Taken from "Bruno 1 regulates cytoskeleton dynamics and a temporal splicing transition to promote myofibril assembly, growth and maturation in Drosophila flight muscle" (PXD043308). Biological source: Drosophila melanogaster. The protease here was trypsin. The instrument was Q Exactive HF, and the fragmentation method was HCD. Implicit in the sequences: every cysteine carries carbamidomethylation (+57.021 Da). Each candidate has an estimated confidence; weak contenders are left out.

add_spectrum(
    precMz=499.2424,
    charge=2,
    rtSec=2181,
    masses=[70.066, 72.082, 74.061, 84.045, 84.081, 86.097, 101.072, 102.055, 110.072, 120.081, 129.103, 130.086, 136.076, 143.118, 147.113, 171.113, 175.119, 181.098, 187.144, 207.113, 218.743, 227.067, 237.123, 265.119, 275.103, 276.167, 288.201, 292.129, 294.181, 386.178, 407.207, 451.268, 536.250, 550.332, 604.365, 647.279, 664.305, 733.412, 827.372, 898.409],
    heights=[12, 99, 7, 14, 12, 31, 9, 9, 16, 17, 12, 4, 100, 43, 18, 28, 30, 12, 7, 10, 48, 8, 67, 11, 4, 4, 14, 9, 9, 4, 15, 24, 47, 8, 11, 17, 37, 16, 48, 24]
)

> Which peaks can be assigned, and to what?
  72.082 imm V
  74.061 imm T
  84.045 imm E-H2O
  101.072 imm Q
  102.055 imm E
  136.076 imm Y
  143.118 a2+
  171.113 b2+
  175.119 y1+
  276.167 y2+
  292.129 internal-YQ
  407.207 y3+
  536.250 y4+
  647.279 y5-NH3+
  664.305 y5+
  827.372 y6+
  898.409 y7+

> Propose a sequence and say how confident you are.
* VAYQEMTR: 0.99